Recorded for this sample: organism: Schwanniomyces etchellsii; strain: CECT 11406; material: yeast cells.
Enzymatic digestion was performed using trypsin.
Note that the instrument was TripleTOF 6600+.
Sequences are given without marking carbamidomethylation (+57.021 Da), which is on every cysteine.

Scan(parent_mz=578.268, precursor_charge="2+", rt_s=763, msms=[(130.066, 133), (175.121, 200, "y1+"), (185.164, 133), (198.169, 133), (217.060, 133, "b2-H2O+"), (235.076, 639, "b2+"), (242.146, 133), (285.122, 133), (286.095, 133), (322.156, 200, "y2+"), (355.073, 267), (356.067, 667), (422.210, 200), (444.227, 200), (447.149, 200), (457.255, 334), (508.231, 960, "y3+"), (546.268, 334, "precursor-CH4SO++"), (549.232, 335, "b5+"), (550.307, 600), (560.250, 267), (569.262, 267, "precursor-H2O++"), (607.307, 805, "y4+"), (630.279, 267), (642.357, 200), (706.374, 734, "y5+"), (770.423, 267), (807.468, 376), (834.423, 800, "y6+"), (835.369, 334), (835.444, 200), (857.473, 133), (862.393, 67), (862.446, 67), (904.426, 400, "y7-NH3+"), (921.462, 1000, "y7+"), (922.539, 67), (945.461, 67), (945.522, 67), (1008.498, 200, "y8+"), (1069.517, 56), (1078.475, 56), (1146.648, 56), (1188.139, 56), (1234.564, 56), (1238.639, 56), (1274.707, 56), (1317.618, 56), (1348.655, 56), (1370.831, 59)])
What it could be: {"M[+15.9949]SSQVVWM[+15.9949]R": "99%"}
Modifications: oxidation on M1 and oxidation on M8
Chemical formula: C48H78N14O15S2
Monoisotopic mass: 1154.5213 Da
Explained intensity: 53%
Bonds covered: 8 of 8